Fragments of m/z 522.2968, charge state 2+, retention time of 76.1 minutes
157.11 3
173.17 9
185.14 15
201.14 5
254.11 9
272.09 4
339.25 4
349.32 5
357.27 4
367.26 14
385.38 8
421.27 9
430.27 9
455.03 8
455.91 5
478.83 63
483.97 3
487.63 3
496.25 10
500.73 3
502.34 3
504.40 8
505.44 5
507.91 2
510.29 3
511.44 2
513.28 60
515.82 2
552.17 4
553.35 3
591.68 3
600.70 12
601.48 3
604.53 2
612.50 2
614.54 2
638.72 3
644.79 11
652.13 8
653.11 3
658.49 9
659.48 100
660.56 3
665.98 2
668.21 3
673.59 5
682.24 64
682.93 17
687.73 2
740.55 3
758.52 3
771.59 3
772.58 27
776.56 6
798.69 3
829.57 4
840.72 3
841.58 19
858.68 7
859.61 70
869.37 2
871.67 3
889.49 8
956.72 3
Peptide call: SPSIYEVIK(+8)
Confidence in the match: 0.99
Formula: C42[13C]6H78N8[15N]2O15
Mass error: +0.0 ppm
Share of listed intensity explained: 63%
Bonds covered: 7 of 8
Taxon: Staphylococcus aureus
Order not shown by the fragments: E6-V7
Annotation: y4 496.25; y5 659.48; y6 772.58; y7 859.61; y7^2+ 430.27; y8 956.72; y8^2+ 478.83; b2 185.14; b3 272.09; b4 385.38; b7 776.56; b8 889.49; y3-H2O 349.32; y7-H2O 841.58; b3-H2O 254.11; b7-H2O 758.52; b8-H2O 871.67; a2 157.11; y3 or b4-H2O 367.26; prec-H2O^2+ 513.28; y5 isotope 660.56

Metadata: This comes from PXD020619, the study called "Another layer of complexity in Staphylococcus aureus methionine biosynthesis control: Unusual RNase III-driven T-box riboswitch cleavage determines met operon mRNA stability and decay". Organism(s): Staphylococcus aureus subsp. aureus str. Newman. The digest was prepared with trypsin. Fragmentation | CID. The fragment scans are low resolution (about ±0.5 m/z).